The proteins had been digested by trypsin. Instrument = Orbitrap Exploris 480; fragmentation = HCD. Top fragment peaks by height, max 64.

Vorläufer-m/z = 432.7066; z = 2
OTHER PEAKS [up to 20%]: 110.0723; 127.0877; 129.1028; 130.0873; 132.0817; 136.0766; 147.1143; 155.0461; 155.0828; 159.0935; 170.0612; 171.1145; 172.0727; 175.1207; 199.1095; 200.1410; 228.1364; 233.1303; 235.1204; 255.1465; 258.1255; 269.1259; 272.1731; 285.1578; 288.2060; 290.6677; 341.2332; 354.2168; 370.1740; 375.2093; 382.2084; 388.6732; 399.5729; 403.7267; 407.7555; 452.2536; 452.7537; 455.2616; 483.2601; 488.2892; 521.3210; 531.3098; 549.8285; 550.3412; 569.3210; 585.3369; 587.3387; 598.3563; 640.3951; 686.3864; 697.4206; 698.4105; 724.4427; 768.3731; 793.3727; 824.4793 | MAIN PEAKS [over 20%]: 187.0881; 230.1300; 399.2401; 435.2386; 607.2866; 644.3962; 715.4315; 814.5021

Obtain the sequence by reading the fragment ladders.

Precursor record: m/z 432.7066 | charge 2+ | neutral mass 863.399 Da.

Reading from the C-terminal end, the y series starts at water plus a proton (19.018):
y1 175.1207: +156.1029 = R
y2 272.1731: +97.0524 = P
y3 435.2386: +163.0655 = Y
y5 607.2866: +172.0480 = a mass that would fit D + G
y6 793.3727: +186.0861 = W
End of the y ladder to MH+: 71.03 = A

These steps get as far as AW<gap 172.0480>YPR, leaving the gaps open.

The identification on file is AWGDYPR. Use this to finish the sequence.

172.0480: GD, 172.048 by calculation
The whole peptide comes to 863.393 Da, against 863.399 measured.

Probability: 0.98
Interpreted peaks:
- 175.1207: y1
- 272.1731: y2
- 435.2386: y3
- 607.2866: y5
- 793.3727: y6
- 258.1255: b2
- 255.1465: y2-17
- 388.6732: y6-17^2
- 230.1300: a2
- 136.0766: imm. Y
- 159.0935: imm. W
Likely co-fragmented peptide: TPGNIVAIRPMK, charge 3, m/z 432.92; its peaks: y1 147.1143, b2 199.1095, b4 370.1740, y3 375.2093, b5 483.2601, y4 531.3098, y5 644.3962, y6 715.4315, y7 814.5021